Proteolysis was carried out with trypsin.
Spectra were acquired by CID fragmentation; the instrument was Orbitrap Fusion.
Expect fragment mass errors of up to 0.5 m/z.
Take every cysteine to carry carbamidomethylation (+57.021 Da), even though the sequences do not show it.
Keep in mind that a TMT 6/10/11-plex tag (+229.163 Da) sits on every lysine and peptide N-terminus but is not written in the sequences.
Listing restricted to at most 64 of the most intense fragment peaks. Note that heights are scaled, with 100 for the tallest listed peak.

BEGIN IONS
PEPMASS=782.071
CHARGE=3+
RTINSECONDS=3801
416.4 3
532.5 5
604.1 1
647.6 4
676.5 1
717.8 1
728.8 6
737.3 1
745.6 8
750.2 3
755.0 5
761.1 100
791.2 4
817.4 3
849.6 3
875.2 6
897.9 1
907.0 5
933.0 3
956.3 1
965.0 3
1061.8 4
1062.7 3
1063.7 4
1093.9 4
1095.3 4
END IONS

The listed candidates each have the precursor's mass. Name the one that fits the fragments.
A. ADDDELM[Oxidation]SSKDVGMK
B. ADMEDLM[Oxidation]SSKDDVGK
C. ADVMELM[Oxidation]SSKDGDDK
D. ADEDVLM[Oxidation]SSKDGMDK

Final answer: B, ADMEDLM[Oxidation]SSKDDVGK. Matched b and y ion counts: 5 for A, 10 for B, 4 for C and 3 for D.

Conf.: strong, 95%
Peak identities:
mz,ion
745.6,y(5)-NH3+
907.0,b(12)++
532.5,y(3)+
965.0,y(13)++
849.6,b(11)++
676.5,b(4)+